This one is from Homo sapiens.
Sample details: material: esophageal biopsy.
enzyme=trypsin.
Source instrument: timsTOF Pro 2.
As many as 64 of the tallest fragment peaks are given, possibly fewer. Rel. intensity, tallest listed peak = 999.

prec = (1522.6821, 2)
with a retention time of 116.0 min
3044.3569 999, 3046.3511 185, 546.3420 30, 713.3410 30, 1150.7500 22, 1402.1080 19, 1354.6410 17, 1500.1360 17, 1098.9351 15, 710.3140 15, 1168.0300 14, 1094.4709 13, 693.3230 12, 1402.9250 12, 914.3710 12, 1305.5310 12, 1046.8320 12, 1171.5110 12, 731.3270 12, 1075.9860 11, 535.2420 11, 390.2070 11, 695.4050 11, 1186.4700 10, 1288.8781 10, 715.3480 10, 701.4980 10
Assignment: AVAGEADVPFYYASGSEFDEM[Oxidation]FVGVGASR
Probability correct: 60%
Observed mass: 3043.350 Da
Peak labels:
p: 3044.3569
b8: 713.3410
y26++: 1402.1080
b13: 1354.6410
y4: 390.2070